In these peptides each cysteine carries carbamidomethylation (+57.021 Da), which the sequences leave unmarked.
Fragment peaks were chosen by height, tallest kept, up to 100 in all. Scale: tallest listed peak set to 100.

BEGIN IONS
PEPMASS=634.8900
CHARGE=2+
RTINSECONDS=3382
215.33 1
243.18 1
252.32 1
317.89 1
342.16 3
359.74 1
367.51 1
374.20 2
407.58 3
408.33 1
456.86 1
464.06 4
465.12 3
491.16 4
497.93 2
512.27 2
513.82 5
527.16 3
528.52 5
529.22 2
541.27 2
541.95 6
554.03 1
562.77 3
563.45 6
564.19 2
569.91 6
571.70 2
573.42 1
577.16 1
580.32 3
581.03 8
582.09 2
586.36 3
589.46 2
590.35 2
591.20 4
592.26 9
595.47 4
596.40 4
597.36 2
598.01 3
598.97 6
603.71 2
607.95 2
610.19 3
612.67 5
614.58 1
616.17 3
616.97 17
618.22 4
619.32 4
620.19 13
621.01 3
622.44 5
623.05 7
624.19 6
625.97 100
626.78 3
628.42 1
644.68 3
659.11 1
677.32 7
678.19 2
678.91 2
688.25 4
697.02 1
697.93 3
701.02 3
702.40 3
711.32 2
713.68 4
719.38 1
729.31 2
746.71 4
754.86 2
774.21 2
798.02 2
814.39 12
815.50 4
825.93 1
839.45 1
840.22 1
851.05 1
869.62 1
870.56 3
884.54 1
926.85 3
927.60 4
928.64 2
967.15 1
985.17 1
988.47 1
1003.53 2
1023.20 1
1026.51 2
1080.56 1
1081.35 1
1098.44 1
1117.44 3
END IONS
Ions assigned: 677.32 is y6 | 814.39 is y7 +H | 342.16 is b3 +ELV | 592.26 is b5 +LH | 688.25 is b6-18 | 625.97 is precursor-18^2 | 678.19 is y6 iso1 | 815.50 is y7 iso1
Likeliest peptide: ELVLHNPVTLK[Label:13C(6)]
Confidence in the match: 99%
Modified residues: a heavy SILAC label on K11
Elemental formula: C52[13C]6H99N15O16
Share of listed intensity explained: 35%
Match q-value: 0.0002
Protein match: Probable ATP-dependent RNA helicase DDX56 (Ddx56, Q9D0R4)
Taxon: Mus musculus
Measured neutral mass: 1267.765 Da
Order not fixed by the main ion series: E1-V3, N6-K11

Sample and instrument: organism=Mus musculus. Peptides were generated by digestion with trypsin. Analysis was carried out on LTQ Orbitrap. Expect fragment mass errors of up to 0.5 m/z.